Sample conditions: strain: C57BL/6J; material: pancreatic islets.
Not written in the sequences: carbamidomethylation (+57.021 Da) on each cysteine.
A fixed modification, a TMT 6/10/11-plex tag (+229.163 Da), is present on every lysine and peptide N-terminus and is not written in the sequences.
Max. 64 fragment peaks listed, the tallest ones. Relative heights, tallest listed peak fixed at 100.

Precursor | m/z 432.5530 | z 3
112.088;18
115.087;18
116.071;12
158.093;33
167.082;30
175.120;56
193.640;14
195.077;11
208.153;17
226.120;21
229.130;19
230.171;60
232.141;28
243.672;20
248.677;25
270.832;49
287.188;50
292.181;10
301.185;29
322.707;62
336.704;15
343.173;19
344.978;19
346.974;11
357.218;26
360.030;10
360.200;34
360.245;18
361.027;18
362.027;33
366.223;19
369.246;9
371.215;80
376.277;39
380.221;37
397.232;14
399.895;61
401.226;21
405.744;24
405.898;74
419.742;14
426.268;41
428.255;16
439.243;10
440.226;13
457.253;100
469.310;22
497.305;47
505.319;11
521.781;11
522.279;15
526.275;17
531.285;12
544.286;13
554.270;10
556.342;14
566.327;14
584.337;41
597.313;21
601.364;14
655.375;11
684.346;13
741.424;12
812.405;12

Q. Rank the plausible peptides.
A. RGASAS[Phospho]PQGR
Conf.: 99%
Next best: none

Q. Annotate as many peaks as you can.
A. 112.088 [imm R-17], 158.093 [y1-17], 175.120 [y1], 193.640 [b1^2], 226.120 [internal PQ], 229.130 [y4^2], 230.171 [intact tag], 232.141 [y2], 292.181 [b4-18^2], 301.185 [b4^2], 336.704 [b5^2], 343.173 [y3-17], 360.200 [y3], 371.215 [b6-98^2], 399.895 [prec-98^3], 419.742 [b7-98^2], 426.268 [b2-17], 439.243 [y4-18], 440.226 [y4-17], 457.253 [y4], 497.305 [b3-17], 526.275 [y5-98], 584.337 [b4-17], 597.313 [y6-98], 601.364 [b4], 655.375 [b5-17], 684.346 [y7-98], 741.424 [b6-98], 812.405 [y9-98]

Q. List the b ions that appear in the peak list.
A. b1, b4 and b5.